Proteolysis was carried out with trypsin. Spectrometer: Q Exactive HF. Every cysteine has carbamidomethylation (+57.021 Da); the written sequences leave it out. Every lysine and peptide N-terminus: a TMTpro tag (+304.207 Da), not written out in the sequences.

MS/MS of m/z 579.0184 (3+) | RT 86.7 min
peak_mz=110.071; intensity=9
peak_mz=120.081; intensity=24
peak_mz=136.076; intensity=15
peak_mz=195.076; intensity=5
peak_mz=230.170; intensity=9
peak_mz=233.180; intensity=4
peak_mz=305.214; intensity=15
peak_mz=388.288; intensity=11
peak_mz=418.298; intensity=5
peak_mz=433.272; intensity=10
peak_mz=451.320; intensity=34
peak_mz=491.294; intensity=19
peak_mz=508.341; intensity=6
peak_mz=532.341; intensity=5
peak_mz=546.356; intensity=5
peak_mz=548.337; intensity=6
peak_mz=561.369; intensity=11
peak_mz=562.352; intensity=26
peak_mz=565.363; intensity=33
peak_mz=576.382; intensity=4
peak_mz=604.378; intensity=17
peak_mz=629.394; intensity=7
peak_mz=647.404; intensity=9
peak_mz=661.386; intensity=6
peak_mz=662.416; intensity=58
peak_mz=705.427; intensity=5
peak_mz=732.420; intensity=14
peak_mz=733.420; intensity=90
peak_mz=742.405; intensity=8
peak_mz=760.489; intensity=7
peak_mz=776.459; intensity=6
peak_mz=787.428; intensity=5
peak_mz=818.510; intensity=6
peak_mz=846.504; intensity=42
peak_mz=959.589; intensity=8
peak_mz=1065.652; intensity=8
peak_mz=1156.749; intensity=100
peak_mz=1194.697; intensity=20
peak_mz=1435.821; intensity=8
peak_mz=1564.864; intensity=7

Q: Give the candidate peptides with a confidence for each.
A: WIEILNPNK
Posterior probability: 99%
Runners-up: none

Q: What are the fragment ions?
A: 451.32: y1 | 565.36: y2 | 662.42: y3 | 776.46: y4 | 491.29: b1 | 604.38: b2 | 733.42: b3 | 846.50: b4 | 959.59: b5 | 548.34: y2-NH3 | 576.38: a2 | 705.43: a3 | 818.51: a4 | 305.21: whole tag